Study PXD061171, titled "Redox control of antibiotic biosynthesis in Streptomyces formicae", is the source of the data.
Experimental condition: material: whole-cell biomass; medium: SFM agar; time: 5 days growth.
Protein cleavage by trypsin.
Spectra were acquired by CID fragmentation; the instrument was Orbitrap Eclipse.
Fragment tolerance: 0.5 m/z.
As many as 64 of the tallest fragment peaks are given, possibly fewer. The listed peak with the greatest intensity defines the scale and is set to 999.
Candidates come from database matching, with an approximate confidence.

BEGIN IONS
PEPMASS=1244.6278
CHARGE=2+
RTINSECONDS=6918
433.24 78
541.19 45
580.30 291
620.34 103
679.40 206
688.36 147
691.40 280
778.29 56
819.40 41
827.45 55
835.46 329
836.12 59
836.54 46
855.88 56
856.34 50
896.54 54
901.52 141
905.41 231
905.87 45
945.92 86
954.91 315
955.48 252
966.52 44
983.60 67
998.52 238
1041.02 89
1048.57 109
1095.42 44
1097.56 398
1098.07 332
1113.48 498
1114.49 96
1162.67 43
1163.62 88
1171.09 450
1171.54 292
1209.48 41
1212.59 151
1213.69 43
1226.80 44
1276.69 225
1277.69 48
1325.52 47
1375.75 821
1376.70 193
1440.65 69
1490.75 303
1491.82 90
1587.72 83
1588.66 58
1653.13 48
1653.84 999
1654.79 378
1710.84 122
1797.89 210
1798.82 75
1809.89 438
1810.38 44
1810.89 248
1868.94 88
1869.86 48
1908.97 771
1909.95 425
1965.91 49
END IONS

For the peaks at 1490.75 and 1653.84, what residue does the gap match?
A residue mass of 163.06, that of tyrosine (Y), matches the observed gap of 163.09.

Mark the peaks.
y5 at 580.30 | y6 +V at 679.40 | y7 +V at 778.29 | y8 +G at 835.46 | y9 +Y at 998.52 | y10 +D at 1113.48 | y11 +V at 1212.59 | y13 +DL at 1440.65 | y14 +F at 1587.72 | y16 +PI at 1797.89 | y17 +A at 1868.94 | b3 +[TMTpro]-DAE at 620.34 | b4 +A at 691.40 | b6 +PI at 901.52 | b7 +F at 1048.57 | b8 +D at 1163.62 | b9 +L at 1276.69 | b10 +V at 1375.75 | b11 +D at 1490.75 | b12 +Y at 1653.84 | b13 +G at 1710.84 | b14 +V at 1809.89 | b15 +V at 1908.97 | b16 +G at 1965.91 | y10-H2O at 1095.42 | y10 iso1 at 1114.49 | y11 iso1 at 1213.69 | b9 iso1 at 1277.69 | b10 iso1 at 1376.70 | b11 iso1 at 1491.82 | y14 iso1 at 1588.66 | b12 iso1 at 1654.79 | y16 iso1 at 1798.82 | y17 iso1 at 1869.86 | b15 iso1 at 1909.95

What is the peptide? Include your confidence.
[TMTpro]-DAEAPIFDLVDYGVVGDLFE (prob. 0.99)

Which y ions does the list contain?
y5, y6, y7, y8, y9, y10, y11, y13, y14, y16 and y17.